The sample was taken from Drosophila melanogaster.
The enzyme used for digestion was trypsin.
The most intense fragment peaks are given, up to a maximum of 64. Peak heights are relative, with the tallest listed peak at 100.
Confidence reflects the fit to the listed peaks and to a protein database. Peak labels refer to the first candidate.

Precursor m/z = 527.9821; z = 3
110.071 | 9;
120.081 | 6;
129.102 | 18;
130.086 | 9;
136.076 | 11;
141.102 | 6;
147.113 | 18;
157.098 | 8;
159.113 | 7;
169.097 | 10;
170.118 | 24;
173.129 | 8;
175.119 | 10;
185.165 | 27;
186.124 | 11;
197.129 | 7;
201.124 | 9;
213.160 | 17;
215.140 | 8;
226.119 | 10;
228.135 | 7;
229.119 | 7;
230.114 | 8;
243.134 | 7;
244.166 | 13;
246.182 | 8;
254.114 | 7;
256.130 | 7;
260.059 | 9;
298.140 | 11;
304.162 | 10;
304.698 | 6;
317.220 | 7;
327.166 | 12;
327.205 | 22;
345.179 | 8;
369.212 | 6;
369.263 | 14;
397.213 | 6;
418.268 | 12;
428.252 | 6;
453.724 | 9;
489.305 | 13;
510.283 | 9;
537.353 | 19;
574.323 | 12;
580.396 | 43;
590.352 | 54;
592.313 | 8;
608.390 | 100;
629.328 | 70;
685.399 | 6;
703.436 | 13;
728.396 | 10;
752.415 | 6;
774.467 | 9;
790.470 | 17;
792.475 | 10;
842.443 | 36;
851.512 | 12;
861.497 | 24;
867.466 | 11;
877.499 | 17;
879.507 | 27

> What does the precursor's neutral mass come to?
That works out to 1580.924 Da: (m/z − 1.00728) × 3.

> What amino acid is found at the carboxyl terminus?
K = lysine.

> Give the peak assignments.
y1 = 147.113 | y2 = 246.182 | y3 = 317.220 | y3(2+) = 159.113 | y4 = 418.268 | y5 = 489.305 | y6 = 590.352 | y7 = 703.436 | y8 = 790.470 | y9 = 877.499 | y14(2+) = 685.399 | b2 = 213.160 | b3 = 369.263 | b5 = 537.353 | b6 = 608.390 | b6(2+) = 304.698 | b8 = 792.475 | b9 = 879.507 | y1-H2O = 129.102 | y1-NH3 = 130.086 | y4-NH3(2+) = 201.124 | b8-H2O = 774.467 | b9-H2O = 861.497 | b12-NH3(2+) = 574.323 | a2 = 185.165 | a6 = 580.396 | a9 = 851.512 | int PA-CO = 141.102 | int PA = 169.097 | int IT-H2O = 197.129 | int IT = 215.140 | int APS = 256.130 | int AAPS = 327.166 | int TATA = 345.179

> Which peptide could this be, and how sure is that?
  LVRPAAPSSITATAVK - secure, 99%

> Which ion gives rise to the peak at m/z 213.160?
mz=213.160; ion=b2; description=the first 2 residues (LV), charge 1+

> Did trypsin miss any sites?
No, none.

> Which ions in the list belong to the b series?
b2, b3, b5, b6, b8 and b9.